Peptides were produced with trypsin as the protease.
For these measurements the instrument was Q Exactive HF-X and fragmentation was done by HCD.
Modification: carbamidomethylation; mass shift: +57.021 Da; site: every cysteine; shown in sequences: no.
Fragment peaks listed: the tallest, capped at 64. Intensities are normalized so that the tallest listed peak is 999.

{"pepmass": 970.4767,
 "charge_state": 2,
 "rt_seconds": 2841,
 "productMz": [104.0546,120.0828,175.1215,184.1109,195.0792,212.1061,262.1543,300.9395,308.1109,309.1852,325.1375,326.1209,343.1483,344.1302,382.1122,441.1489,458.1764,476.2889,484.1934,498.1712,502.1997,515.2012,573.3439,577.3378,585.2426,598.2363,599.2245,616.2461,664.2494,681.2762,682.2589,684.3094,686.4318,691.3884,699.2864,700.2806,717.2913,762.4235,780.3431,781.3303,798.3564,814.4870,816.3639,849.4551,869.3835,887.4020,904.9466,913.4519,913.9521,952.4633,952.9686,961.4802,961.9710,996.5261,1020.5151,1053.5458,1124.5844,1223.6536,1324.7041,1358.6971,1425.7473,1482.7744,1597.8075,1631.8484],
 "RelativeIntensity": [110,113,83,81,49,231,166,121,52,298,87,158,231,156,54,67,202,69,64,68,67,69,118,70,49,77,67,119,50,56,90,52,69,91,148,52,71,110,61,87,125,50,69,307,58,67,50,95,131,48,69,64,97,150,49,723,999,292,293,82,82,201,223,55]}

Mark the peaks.
175.1215: y1 +R, 262.1543: y2 +S, 476.2889: y4 +TI, 577.3378: y5 +T, 691.3884: y6 +N, 762.4235: y7 +A, 849.4551: y8 +S, 996.5261: y9 +F, 1053.5458: y10 +G, 1124.5844: y11 +A, 1223.6536: y12 +V, 1324.7041: y13 +T, 1425.7473: y14 +T, 1482.7744: y15 +G, 1597.8075: y16 +D, 913.4519: y18++ +PM, 212.1061: b2 +NP, 343.1483: b3 +M, 458.1764: b4 +D, 515.2012: b5 +G, 616.2461: b6 +T, 717.2913: b7 +T, 816.3639: b8 +V, 887.4020: b9 +A, 904.9466: y18-NH3++, 195.0792: b2-NH3, 325.1375: b3-H2O, 326.1209: b3-NH3, 441.1489: b4-NH3, 498.1712: b5-NH3, 598.2363: b6-H2O, 599.2245: b6-NH3, 699.2864: b7-H2O, 798.3564: b8-H2O, 184.1109: a2, 961.4802: parent-H2O++, 961.9710: parent-NH3++, 344.1302: PMD internal, 502.1997: PMDGT internal, 104.0546: M immonium, 120.0828: F immonium, 913.9521: y18++ isotope

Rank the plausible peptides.
NPMDGTTVAGFSANTTISR, almost certain

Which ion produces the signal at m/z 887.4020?
That peak, m/z 887.4020, is b9: the first 9 residues (NPMDGTTVA), charge 1+.